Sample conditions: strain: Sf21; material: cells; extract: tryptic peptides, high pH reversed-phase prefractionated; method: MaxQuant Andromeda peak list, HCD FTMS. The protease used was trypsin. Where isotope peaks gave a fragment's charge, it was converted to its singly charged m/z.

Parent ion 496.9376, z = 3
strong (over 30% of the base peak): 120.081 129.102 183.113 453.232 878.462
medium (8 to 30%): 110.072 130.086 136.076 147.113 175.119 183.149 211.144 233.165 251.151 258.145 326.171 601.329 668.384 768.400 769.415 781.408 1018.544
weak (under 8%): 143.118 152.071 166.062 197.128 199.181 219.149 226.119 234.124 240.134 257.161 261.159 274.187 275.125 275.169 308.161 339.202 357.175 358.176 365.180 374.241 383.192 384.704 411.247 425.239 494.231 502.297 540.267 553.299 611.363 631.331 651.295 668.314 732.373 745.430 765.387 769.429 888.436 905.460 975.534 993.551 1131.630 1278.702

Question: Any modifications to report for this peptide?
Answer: Reportable modification: yes; cyclisation to pyroglutamate on the N-terminus.

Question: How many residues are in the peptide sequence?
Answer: 12 residues.

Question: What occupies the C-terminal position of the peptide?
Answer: Residue: lysine (K).

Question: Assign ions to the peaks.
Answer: 147.113 is y1; 275.169 is y2; 374.241 is y3; 502.297 is y4; 768.400 is y6; 384.704 is y6²⁺; 905.460 is y7; 453.232 is y7²⁺; 1018.544 is y8; 1131.630 is y9; 1278.702 is y10; 358.176 is b3; 129.102 is y1-H2O; 130.086 is y1-NH3; 257.161 is y2-H2O; 258.145 is y2-NH3; 888.436 is y7-NH3; 183.113 is a2; 233.165 is internal-FL-CO; 251.151 is internal-IH; 261.159 is internal-FL; 275.125 is internal-HH; 357.175 is internal-EQV; 110.072 is immonium H; 120.081 is immonium F

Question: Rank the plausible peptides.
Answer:
  [Gln->pyro-Glu]-QVFLIHHEQVQK (prob. 99%)

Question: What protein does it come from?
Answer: Nuclear cap-binding protein subunit 1 (LOC118273997, A0A9R0ENQ1, Spodoptera frugiperda), residues 758 to 769; number of other genes with the same peptide: 1.

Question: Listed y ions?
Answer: y1, y2, y3, y4, y6, y7, y8, y9 and y10.

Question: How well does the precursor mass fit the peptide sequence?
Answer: The computed m/z is 496.9368; the error is therefore +1.7 ppm.

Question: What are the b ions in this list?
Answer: b3.